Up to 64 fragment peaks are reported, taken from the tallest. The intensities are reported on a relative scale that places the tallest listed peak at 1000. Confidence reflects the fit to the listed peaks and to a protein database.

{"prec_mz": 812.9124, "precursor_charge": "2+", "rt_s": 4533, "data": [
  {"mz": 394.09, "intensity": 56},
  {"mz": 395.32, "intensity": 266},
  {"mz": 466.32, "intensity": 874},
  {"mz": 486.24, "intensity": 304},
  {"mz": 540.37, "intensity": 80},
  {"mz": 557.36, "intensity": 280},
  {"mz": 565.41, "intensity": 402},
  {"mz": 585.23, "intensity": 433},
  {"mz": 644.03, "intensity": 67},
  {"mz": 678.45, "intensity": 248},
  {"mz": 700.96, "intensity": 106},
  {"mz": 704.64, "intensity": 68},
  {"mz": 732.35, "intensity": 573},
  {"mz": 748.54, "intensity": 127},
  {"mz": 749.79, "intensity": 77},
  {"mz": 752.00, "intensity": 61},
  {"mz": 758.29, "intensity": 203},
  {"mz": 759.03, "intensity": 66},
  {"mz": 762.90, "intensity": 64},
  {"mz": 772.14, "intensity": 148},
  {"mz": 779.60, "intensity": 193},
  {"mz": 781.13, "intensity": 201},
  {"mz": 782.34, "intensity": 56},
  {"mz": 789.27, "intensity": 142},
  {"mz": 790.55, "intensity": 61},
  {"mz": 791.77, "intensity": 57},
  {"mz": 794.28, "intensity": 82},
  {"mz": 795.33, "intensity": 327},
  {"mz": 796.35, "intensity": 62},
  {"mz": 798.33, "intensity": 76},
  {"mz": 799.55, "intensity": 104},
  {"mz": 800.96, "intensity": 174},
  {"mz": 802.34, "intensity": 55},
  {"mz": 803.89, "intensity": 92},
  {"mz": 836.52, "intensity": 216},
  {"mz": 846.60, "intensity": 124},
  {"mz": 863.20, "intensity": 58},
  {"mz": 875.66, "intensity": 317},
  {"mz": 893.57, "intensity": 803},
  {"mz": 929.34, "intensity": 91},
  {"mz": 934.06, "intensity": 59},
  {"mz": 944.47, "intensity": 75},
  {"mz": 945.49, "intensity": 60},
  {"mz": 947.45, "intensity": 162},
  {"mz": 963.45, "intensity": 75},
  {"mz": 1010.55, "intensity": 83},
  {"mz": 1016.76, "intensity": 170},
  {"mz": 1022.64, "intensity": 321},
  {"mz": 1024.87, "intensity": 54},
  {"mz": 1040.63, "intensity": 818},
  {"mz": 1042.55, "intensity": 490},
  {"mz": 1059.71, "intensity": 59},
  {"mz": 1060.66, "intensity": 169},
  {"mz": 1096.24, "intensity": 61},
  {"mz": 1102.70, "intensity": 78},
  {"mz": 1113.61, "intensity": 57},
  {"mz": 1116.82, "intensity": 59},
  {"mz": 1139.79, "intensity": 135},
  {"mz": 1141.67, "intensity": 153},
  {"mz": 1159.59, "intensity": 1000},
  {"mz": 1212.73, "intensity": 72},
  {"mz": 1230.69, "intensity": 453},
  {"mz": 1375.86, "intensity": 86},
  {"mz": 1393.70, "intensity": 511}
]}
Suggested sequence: (pyro)-QINM(ox)VFGGTLVAYGR (confidence 99%)
Mods: cyclisation to pyroglutamate on the N-terminus and oxidation on M4; Chemical formula: C73H113N19O21S; Cleavages seen: 12 of 14; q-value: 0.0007
Ion assignments: {"395.32": "y3", "466.32": "y4", "486.24": "b4", "557.36": "a5", "565.41": "y5", "585.23": "b5", "644.03": "y12 2+", "678.45": "y6", "700.96": "y13 2+", "732.35": "b6", "748.54": "y14-H2O 2+", "779.60": "y7", "789.27": "b7", "803.89": "precursor-H2O 2+", "836.52": "y8", "893.57": "y9", "947.45": "b9", "1040.63": "y10", "1042.55": "b10-H2O", "1060.66": "b10", "1139.79": "y11", "1141.67": "b11-H2O", "1159.59": "b11", "1212.73": "b12-H2O", "1230.69": "b12", "1393.70": "b13"}

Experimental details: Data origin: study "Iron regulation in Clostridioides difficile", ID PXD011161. The biological material was derived from Clostridioides difficile 050-P50-2011. Sample details: material: cells (cytoplasmic proteome); genotype: wild type; treatment: high iron; dose: 15 µM iron; time: exponential growth phase; medium: Clostridium difficile minimal medium (CDMM). Digestion of the proteins employed trypsin. Run on LTQ Orbitrap Elite, fragmented with CID. Low-resolution MS/MS; allow 0.5 m/z on fragment masses.